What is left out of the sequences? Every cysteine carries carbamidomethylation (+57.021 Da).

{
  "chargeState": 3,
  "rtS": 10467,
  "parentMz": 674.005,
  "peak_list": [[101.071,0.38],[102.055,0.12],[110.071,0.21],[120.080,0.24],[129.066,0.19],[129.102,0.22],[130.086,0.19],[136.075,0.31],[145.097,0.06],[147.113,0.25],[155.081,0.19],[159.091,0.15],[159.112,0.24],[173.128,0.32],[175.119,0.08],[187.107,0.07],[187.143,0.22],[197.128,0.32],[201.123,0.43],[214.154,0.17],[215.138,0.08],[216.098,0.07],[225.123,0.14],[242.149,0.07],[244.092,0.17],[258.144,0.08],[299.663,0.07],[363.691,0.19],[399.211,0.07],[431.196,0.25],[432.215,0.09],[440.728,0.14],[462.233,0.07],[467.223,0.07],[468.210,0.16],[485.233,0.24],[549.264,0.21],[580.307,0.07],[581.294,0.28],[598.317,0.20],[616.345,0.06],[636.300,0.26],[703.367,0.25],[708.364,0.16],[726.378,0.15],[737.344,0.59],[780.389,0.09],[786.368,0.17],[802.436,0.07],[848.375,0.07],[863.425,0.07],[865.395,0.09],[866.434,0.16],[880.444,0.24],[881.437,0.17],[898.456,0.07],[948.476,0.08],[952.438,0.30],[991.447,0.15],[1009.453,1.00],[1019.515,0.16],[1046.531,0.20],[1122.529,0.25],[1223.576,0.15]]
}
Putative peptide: QIENLQATLGSQTSSWEK - 99%
Modified residues: none | Formula: C86H138N24O32 | Calculated monoisotopic mass: 2018.9909 Da | Matched intensity: 64% | Taxon: Homo sapiens | Observed mass: 2018.993 Da | Stretches of unproven order: Q1-I2, E3-N4, W16-E17
Fragment matches: {"y1": 147.113, "y3": 462.233, "y4": 549.264, "y5": 636.300, "y6": 737.344, "y7": 865.395, "y8": 952.438, "y9": 1009.453, "y10": 1122.529, "y11": 1223.576, "b2": 242.149, "b4": 485.233, "b5": 598.317, "b6": 726.378, "b8": 898.456, "y1-H2O": 129.102, "y1-NH3": 130.086, "y2-H2O": 258.144, "y7-NH3": 848.375, "y9-H2O": 991.447, "b2-NH3": 225.123, "b4-H2O": 467.223, "b4-NH3": 468.210, "b5-H2O": 580.307, "b5-NH3": 581.294, "b6-H2O": 708.364, "b7-NH3": 780.389, "b8-H2O": 880.444, "b8-NH3": 881.437, "a1": 101.071, "a2": 214.154, "int. TL-CO": 187.143, "int. TL-H2O": 197.128, "int. TL": 215.138, "int. SQ": 216.098, "int. EN": 244.092, "immonium E": 102.055, "immonium W": 159.091}

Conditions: Taxonomy: Homo sapiens. Experimental condition: fraction: 07. The protease here was trypsin. Fragmentation | HCD.